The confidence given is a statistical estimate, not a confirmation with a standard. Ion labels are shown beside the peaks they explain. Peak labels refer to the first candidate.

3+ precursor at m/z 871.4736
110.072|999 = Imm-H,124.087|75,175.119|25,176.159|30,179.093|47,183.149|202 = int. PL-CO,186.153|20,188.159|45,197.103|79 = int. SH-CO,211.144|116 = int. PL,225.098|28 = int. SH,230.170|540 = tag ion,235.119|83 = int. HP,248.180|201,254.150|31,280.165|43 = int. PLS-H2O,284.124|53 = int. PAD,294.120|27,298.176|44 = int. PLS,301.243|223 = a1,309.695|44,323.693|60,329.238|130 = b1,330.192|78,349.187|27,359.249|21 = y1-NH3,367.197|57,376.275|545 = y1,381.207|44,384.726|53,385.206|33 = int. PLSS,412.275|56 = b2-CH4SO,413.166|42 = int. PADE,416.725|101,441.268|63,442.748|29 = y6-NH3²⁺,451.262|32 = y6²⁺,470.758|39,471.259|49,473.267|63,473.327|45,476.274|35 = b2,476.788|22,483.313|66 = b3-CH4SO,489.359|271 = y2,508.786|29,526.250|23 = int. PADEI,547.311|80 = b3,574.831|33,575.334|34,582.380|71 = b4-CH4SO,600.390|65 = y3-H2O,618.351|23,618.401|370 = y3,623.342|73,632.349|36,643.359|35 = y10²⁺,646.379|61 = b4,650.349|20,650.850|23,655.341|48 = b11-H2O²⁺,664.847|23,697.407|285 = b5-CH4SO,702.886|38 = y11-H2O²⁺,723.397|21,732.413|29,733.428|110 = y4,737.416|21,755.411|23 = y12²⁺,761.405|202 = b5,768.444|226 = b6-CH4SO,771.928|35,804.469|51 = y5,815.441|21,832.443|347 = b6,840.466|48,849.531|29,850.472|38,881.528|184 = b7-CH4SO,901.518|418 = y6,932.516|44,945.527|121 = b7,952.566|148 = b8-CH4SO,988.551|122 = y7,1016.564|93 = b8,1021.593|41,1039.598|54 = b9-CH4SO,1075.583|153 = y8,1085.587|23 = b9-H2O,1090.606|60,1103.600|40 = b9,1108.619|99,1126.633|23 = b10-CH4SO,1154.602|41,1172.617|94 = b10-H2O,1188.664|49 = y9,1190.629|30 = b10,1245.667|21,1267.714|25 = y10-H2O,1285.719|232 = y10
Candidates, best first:
1) [TMT6plex]-VM[Oxidation]AVDALASSHPLSSPADEIK[TMT6plex] (99%)
PTMs: a TMT 6/10/11-plex tag on the N-terminus, oxidation on M2 and a TMT 6/10/11-plex tag on K21 | Molecular formula: C108[13C]8H192N26[15N]2O37S | Monoisotopic mass: 2611.3933 Da | Mass error: +2.2 ppm | Protein's organism: Mus musculus | Order not shown by the fragments: none

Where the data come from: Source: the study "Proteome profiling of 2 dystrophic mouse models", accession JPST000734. The sample material stems from Mus musculus. The sample: strain: C57BL/6 background; material: tibialis anterior muscle; health: mixed: healthy and Duchenne muscular dystrophy models; multiplexed genotypes: wild type, mdx, mdx52 (3 mice each); fraction: IEF fraction 52. The digesting enzyme was trypsin. Tandem mass spectra were obtained on Q Exactive by means of HCD fragmentation.